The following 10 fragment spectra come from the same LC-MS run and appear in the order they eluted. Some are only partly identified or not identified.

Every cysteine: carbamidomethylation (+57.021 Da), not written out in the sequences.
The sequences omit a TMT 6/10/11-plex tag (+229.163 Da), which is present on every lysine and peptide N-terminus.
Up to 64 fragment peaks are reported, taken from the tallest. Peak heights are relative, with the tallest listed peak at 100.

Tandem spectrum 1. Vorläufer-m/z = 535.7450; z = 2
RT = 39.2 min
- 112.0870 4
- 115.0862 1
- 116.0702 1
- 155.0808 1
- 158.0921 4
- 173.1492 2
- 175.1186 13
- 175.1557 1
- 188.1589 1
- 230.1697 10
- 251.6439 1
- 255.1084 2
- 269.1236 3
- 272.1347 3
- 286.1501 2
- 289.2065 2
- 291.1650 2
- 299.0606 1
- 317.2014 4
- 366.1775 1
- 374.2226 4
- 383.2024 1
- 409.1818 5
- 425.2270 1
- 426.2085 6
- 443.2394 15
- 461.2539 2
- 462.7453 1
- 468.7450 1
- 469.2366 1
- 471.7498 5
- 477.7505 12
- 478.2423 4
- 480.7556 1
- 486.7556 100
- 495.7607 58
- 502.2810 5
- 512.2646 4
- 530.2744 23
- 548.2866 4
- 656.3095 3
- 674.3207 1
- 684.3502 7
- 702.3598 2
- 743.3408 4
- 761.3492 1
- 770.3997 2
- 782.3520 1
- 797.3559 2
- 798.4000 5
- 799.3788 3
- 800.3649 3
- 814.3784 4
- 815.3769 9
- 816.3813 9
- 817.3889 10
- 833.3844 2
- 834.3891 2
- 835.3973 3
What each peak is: 175.1186 (y1 +R); 443.2394 (y4 +PGN); 317.2014 (b1 +S); 374.2226 (b2 +G); 461.2539 (b3 +S); 158.0921 (y1-NH3); 272.1347 (y2-NH3); 425.2270 (y4-H2O); 426.2085 (y4-NH3); 656.3095 (y7-H3PO4); 530.2744 (b4-H3PO4); 684.3502 (b6-H3PO4); 798.4000 (b7-H3PO4); 289.2065 (a1); 486.7556 (p-H3PO4++); 155.0808 (int PG); 269.1236 (int PGN); 112.0870 (imm. R-NH3); 230.1697 (tag ion)
Rank 1: SGSS[+79.9663]PGNR
Reliability: very high
Elemental formula: C36[13C]4H69N13[15N]O18P
Mass error: -0.2 ppm
From protein: Uncharacterized protein (CHLRE_06g302250v5, A0A2K3DR52)
Taxon: Chlamydomonas reinhardtii

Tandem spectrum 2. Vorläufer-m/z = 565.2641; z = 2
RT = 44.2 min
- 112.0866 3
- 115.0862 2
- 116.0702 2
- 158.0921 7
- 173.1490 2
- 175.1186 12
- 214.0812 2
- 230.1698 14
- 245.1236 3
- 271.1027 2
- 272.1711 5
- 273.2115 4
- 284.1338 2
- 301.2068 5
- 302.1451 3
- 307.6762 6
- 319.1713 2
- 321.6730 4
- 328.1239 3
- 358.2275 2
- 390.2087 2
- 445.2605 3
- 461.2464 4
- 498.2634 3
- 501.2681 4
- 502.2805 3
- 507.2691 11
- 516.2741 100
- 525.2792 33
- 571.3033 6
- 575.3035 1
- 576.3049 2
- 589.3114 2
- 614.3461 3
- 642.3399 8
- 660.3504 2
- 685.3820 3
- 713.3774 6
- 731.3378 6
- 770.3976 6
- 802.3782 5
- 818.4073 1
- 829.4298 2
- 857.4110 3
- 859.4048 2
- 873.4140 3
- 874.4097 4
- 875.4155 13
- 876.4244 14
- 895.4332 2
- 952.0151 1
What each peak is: 175.1186 (y1 +R); 319.1713 (y3 +GS); 390.2087 (y4 +A); 461.2464 (y5 +A); 301.2068 (b1 +A); 358.2275 (b2 +G); 445.2605 (b3 +S); 502.2805 (b4 +G); 158.0921 (y1-NH3); 245.1236 (y2-NH3); 302.1451 (y3-NH3); 731.3378 (y9-H3PO4); 571.3033 (b5-H3PO4); 642.3399 (b6-H3PO4); 713.3774 (b7-H3PO4); 770.3976 (b8-H3PO4); 273.2115 (a1); 516.2741 (p-H3PO4++); 112.0866 (imm. R-NH3); 230.1698 (tag ion)
Rank 1: AGSGS[+79.9663]AAGSR
Reliability: very high
Elemental formula: C38[13C]4H74N14[15N]O19P
Mass error: +0.8 ppm

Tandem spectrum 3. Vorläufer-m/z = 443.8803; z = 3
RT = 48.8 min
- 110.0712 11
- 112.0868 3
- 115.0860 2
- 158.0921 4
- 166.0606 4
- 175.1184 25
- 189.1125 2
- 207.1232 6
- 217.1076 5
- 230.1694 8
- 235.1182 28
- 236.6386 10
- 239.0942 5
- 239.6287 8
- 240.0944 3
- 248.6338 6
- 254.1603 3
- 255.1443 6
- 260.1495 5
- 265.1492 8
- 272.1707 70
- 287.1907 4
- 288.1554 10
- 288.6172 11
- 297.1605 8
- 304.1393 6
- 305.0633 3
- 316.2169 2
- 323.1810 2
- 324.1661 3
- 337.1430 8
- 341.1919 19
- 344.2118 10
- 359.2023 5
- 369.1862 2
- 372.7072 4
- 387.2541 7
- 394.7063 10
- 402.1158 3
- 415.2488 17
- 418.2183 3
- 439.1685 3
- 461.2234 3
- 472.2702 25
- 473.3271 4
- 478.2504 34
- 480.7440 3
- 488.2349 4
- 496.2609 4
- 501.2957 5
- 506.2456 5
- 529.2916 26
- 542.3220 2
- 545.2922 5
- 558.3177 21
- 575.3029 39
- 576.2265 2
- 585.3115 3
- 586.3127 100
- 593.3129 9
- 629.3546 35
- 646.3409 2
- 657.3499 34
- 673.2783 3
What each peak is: 175.1184 (y1 +R); 272.1707 (y2 +P); 439.1685 (y3 +S[+79.9663]); 576.2265 (y4 +H); 288.6172 (y4++); 673.2783 (y5 +P); 337.1430 (y5++); 287.1907 (b1 +G); 344.2118 (b2 +G); 415.2488 (b3 +A); 472.2702 (b4 +G); 529.2916 (b5 +G); 586.3127 (b6 +G); 657.3499 (b7 +A); 158.0921 (y1-NH3); 254.1603 (y2-H2O); 255.1443 (y2-NH3); 341.1919 (y3-H3PO4); 478.2504 (y4-H3PO4); 239.6287 (y4-H3PO4++); 575.3029 (y5-H3PO4); 288.1554 (y5-H3PO4++); 646.3409 (y6-H3PO4); 480.7440 (b10-H3PO4++); 316.2169 (a2); 387.2541 (a3); 501.2957 (a5); 558.3177 (a6); 629.3546 (a7); 207.1232 (int PH-CO); 235.1182 (int PH); 305.0633 (int HS[+79.9663]); 402.1158 (int PHS[+79.9663]); 110.0712 (imm. H); 112.0868 (imm. R-NH3); 230.1694 (tag ion)
Rank 1: GGAGGGAPHS[+79.9663]PR
Reliability: very high
Elemental formula: C49[13C]4H86N18[15N]O19P
Mass error: +0.1 ppm
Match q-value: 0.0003
From protein: Uncharacterized protein (CHLRE_12g484450v5, A0A2K3D1Q4)
Taxon: Chlamydomonas reinhardtii

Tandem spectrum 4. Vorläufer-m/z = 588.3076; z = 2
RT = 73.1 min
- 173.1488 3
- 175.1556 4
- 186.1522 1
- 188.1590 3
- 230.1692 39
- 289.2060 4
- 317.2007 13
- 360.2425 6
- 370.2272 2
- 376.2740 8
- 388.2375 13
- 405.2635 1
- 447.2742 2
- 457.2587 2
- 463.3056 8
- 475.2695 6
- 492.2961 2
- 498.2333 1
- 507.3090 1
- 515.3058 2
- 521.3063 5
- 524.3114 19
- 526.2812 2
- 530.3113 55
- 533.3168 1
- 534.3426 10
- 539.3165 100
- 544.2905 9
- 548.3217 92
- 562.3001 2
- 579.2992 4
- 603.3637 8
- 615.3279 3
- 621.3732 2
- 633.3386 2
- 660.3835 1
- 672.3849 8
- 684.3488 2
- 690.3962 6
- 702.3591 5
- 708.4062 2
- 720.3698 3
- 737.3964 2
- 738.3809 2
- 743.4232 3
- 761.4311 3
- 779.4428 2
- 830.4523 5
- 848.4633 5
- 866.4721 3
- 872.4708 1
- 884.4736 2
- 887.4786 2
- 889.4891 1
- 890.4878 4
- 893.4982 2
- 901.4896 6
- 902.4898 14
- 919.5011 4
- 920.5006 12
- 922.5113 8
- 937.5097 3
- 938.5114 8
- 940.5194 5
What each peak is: 376.2740 (y1 +K); 463.3056 (y2 +S); 534.3426 (y3 +A); 317.2007 (b1 +S); 388.2375 (b2 +A); 475.2695 (b3 +S); 603.3637 (y4-H3PO4); 690.3962 (y5-H3PO4); 761.4311 (y6-H3PO4); 370.2272 (b2-H2O); 457.2587 (b3-H2O); 544.2905 (b4-H3PO4); 615.3279 (b5-H3PO4); 702.3591 (b6-H3PO4); 289.2060 (a1); 360.2425 (a2); 447.2742 (a3); 539.3165 (p-H3PO4++); 579.2992 (p-H2O++); 230.1692 (tag ion)
Rank 1: SASS[+79.9663]ASK
Reliability: high
Also possible: SASSAS[+79.9663]K (very low)
Localization is not certain.
Elemental formula: C40[13C]8H85N10[15N]2O19P
Mass error: +0.5 ppm
From protein: Uncharacterized protein (CHLRE_11g477100v5, A0A2K3D8F0)
Taxon: Chlamydomonas reinhardtii

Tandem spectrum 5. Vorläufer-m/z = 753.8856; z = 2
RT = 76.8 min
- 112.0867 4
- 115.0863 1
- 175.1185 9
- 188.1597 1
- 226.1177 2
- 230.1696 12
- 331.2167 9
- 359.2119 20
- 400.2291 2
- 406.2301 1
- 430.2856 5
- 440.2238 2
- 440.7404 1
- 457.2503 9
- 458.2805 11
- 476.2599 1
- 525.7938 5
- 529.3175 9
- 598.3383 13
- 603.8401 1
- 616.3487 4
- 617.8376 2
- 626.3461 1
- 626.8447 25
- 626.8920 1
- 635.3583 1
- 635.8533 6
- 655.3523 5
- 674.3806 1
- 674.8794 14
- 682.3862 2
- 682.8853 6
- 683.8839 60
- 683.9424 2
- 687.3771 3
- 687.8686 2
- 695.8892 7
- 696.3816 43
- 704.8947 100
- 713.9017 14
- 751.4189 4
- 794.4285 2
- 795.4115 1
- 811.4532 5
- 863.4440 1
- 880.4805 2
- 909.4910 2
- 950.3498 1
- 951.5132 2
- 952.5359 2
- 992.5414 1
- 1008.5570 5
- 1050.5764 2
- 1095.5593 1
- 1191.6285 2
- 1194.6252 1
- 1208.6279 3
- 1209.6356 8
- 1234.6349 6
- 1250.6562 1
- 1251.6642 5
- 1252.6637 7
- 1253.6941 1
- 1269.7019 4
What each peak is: 175.1185 (y1 +R); 400.2291 (y3 +PQ); 457.2503 (y4 +G); 811.4532 (y7 +PTR); 406.2301 (y7++); 359.2119 (b1 +E); 458.2805 (b2 +V); 529.3175 (b3 +A); 440.2238 (y4-NH3); 696.3816 (y6-H2O); 794.4285 (y7-NH3); 880.4805 (y8-H3PO4); 440.7404 (y8-H3PO4++); 951.5132 (y9-H3PO4); 476.2599 (y9-H3PO4++); 1050.5764 (y10-H3PO4); 525.7938 (y10-H3PO4++); 598.3383 (b4-H3PO4); 952.5359 (b7-H3PO4); 617.8376 (b10-H3PO4++); 331.2167 (a1); 430.2856 (a2); 704.8947 (p-H3PO4++); 226.1177 (int PQ); 112.0867 (imm. R-NH3); 230.1696 (tag ion)
Rank 1: EVAS[+79.9663]PTRGPQR
Reliability: very high
Elemental formula: C57[13C]4H105N19[15N]O22P
Mass error: +0.8 ppm
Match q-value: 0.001
From protein: Uncharacterized protein (CHLRE_10g428664v5, A0A2K3D9P4)
Taxon: Chlamydomonas reinhardtii

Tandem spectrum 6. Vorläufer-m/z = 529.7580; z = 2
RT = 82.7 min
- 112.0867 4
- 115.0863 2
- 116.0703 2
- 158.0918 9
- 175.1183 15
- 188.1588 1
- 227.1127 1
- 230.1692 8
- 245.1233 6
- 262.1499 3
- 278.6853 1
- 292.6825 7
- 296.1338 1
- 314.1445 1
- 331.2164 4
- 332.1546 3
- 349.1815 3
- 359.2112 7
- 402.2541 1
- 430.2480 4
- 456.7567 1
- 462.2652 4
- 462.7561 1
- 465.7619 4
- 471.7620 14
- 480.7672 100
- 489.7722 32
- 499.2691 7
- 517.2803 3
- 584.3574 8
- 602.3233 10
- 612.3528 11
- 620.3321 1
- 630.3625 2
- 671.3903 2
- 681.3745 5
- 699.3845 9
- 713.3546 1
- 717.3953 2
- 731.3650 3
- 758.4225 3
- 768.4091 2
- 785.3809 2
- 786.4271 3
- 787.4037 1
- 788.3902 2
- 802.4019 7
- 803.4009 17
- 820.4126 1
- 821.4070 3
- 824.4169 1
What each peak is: 175.1183 (y1 +R); 262.1499 (y2 +S); 349.1815 (y3 +S); 462.2652 (y4 +L); 359.2112 (b1 +E); 430.2480 (b2 +A); 158.0918 (y1-NH3); 245.1233 (y2-NH3); 332.1546 (y3-NH3); 602.3233 (y6-H3PO4); 499.2691 (b3-H3PO4); 612.3528 (b4-H3PO4); 699.3845 (b5-H3PO4); 331.2164 (a1); 402.2541 (a2); 480.7672 (p-H3PO4++); 112.0867 (imm. R-NH3); 230.1692 (tag ion)
Rank 1: EAS[+79.9663]LSSR
Reliability: very high
Elemental formula: C37[13C]4H73N11[15N]O18P
Mass error: +0.6 ppm
From protein: Peptidase S9 prolyl oligopeptidase catalytic domain-containing protein (CHLRE_16g676500v5, A0A2K3CVC6)
Taxon: Chlamydomonas reinhardtii

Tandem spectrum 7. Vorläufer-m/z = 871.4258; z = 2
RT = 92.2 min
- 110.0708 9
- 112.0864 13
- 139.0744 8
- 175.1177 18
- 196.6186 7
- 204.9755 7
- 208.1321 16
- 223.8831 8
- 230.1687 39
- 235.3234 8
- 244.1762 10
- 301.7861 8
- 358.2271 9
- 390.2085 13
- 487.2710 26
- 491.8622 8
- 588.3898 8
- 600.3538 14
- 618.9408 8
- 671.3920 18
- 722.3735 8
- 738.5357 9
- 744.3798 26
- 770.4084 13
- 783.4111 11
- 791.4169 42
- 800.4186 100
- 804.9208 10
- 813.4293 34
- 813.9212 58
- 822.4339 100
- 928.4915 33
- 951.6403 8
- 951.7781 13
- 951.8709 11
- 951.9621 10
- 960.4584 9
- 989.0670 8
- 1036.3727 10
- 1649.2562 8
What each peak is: 175.1177 (y1 +R); 390.2085 (y4 +AGS); 358.2271 (b1 +Q); 487.2710 (b2 +E); 600.3538 (b3 +L); 671.3920 (b4 +A); 928.4915 (b7 +AAD); 822.4339 (p-H3PO4++); 112.0864 (imm. R-NH3); 230.1687 (tag ion)
Rank 1: QELAAADRTS[+79.9663]AGSR
Reliability: moderate
Also possible: QELAAADRT[+79.9663]SAGSR (very low)
Localization is not certain.
From protein: Cyclin-D1-binding protein 1-like N-terminal domain-containing protein (CHLRE_16g665550v5, A8JF81)
Taxon: Chlamydomonas reinhardtii

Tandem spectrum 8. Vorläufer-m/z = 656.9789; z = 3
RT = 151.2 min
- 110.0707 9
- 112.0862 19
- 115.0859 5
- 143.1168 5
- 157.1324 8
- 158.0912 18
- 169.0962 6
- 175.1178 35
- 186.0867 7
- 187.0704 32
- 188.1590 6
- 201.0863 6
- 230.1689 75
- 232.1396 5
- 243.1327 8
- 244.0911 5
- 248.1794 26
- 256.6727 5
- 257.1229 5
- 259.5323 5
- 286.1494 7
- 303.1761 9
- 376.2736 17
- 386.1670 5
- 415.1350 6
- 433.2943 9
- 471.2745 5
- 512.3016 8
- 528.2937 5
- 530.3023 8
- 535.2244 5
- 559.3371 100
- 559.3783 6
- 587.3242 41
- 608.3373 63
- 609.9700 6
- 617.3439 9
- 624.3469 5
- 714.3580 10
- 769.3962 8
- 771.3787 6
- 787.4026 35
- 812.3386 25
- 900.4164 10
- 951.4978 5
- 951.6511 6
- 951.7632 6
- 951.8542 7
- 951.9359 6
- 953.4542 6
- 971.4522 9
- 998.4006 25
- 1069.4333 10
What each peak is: 175.1178 (y1 +R); 232.1396 (y2 +G); 303.1761 (y3 +A); 530.3023 (y6 +GAV); 587.3242 (y7 +G); 787.4026 (y9 +EA); 812.3386 (b6); 998.4006 (b8 +GE); 1069.4333 (b9 +A); 158.0912 (y1-NH3); 286.1494 (y3-NH3); 769.3962 (y9-H2O); 471.2745 (b3-H3PO4); 528.2937 (b4-H3PO4); 714.3580 (b6-H3PO4); 771.3787 (b7-H3PO4); 900.4164 (b8-H3PO4); 971.4522 (b9-H3PO4); 186.0867 (int AGG); 244.0911 (int GGE); 257.1229 (int AGGA); 112.0862 (imm. R-NH3); 230.1689 (tag ion)
Rank 1: TS[+79.9663]AGGEGEAIEAGGAVAGR
Reliability: moderate
Also possible: T[+79.9663]SAGGEGEAIEAGGAVAGR (very low)
Localization is not certain.
From protein: VIT domain-containing protein (CHLRE_06g297800v5, A0A2K3DQQ3)
Taxon: Chlamydomonas reinhardtii

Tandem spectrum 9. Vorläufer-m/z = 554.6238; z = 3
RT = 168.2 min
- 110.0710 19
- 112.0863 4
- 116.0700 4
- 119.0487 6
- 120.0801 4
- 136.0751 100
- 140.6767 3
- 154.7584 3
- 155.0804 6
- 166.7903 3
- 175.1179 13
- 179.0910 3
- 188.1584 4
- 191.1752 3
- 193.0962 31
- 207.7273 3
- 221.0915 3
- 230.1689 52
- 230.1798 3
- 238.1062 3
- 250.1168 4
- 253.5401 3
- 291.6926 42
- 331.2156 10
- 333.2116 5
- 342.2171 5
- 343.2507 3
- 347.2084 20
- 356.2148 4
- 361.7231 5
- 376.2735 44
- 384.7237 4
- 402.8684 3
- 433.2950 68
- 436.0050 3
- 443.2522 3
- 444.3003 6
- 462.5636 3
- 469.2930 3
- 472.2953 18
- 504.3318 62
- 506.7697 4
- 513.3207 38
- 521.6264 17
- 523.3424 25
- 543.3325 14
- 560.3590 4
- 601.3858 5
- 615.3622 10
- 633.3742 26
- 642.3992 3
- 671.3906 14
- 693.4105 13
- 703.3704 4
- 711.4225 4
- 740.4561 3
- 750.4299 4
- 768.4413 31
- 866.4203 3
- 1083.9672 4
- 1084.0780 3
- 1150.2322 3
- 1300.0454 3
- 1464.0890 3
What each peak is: 376.2735 (y1 +K); 433.2950 (y2 +G); 504.3318 (y3 +A); 633.3742 (y4 +E); 331.2156 (b1 +T); 444.3003 (b2 +L); 866.4203 (b6); 615.3622 (y4-H2O); 513.3207 (b3-H3PO4); 711.4225 (b5-H3PO4); 768.4413 (b6-H3PO4); 193.0962 (int GY-CO); 221.0915 (int GY); 136.0751 (imm. Y); 230.1689 (tag ion)
Rank 1: TLS[+79.9663]PTGYEAGK
Reliability: very high
Elemental formula: C65[13C]8H119N14[15N]2O25P
Mass error: +1.0 ppm
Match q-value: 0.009
From protein: Intraflagellar transport protein 46 (IFT46, A2T2X4)
Taxon: Chlamydomonas reinhardtii

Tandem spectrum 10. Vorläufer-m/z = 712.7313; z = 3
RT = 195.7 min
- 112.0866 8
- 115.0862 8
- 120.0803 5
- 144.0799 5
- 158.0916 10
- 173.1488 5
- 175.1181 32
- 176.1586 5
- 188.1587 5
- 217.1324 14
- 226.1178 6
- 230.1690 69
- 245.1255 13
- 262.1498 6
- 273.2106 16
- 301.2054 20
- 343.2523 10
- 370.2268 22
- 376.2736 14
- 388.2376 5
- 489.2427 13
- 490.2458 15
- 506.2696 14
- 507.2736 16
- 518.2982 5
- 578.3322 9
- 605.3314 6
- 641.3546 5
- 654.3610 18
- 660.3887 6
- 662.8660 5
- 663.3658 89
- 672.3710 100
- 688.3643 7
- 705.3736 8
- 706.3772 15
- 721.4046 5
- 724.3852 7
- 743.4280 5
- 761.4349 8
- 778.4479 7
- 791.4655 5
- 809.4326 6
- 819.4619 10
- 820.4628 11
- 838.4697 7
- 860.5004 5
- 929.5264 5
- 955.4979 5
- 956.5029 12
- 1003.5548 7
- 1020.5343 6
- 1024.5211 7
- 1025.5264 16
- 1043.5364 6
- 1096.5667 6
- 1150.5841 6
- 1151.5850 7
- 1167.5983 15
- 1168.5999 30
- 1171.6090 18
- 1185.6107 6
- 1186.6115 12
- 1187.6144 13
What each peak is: 376.2736 (y1 +K); 578.3322 (y3 +SD); 778.4479 (y5 +SL); 1003.5548 (y7 +PQ); 343.2523 (b1 +L); 660.3887 (b4 +PGY); 761.4349 (b5 +T); 860.5004 (b6 +V); 1020.5343 (b7 +C); 743.4280 (b5-H2O); 230.1690 (tag ion)
Rank 1: LPGYTVCLPQSLSDK
Reliability: high
Elemental formula: C90[13C]8H160N20[15N]2O28S
Mass error: +0.9 ppm
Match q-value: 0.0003
From protein: RIB72 protein (CHLRE_02g091700v5, Q8LKK4)
Taxon: Chlamydomonas reinhardtii

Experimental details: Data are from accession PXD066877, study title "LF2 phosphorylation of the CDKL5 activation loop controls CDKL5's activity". Sampled organism(s): Chlamydomonas reinhardtii. Conditions of this sample: method: TMT 6-plex, Q Exactive Plus. Cleavage enzyme: trypsin. Spectra were acquired by HCD fragmentation.